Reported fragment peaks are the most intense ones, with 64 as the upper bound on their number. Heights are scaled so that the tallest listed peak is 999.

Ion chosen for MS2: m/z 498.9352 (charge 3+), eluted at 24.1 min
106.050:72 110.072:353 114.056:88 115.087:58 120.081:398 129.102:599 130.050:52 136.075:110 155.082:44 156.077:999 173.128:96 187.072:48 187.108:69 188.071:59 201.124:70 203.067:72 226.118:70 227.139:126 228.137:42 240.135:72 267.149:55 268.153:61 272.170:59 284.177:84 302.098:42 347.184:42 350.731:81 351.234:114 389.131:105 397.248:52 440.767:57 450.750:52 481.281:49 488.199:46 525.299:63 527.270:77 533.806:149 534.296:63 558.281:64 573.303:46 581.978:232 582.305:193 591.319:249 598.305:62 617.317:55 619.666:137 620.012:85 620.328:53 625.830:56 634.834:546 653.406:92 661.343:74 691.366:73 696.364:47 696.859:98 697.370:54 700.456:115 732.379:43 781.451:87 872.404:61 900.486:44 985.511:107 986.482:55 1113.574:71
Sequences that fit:
1. (ac)-ALSDADVQKQIKH (confidence 99%)
Chemical formula: C64H107N19O22 | Matched intensity: 49% | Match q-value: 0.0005 | Observed mass: 1493.784 Da | Residues whose order the peaks leave open: A5-D6, V7-Q8, K9-Q10
Annotation:
- 156.077: y1
- 634.834: y11^2+
- 110.072: immonium H
- 591.319: y10^2+
- 582.305: y10-H2O^2+
- 533.806: y9^2+
- 227.139: b2
- 389.131: int(SDAD)
- 173.128: int(LS-CO)
- 653.406: y5
- 114.056: b1
- 284.177: y2
- 691.366: y12^2+
- 203.067: int(SD)
- 201.124: int(LS)
- 525.299: y9-NH3^2+
- 440.767: y7^2+
- 625.830: y11-H2O^2+
- 267.149: y2-NH3
- 397.248: y3
- 187.072: int(DA)
- 302.098: int(DAD)

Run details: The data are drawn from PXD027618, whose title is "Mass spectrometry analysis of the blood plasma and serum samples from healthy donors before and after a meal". Sample: Homo sapiens. Sample conditions: material: blood serum; clinical group: healthy; extract: endogenous peptides (below 10 kDa ultrafiltrate, C18 desalted). Digestion protocol: none (no protease). The data come from Q Exactive HF.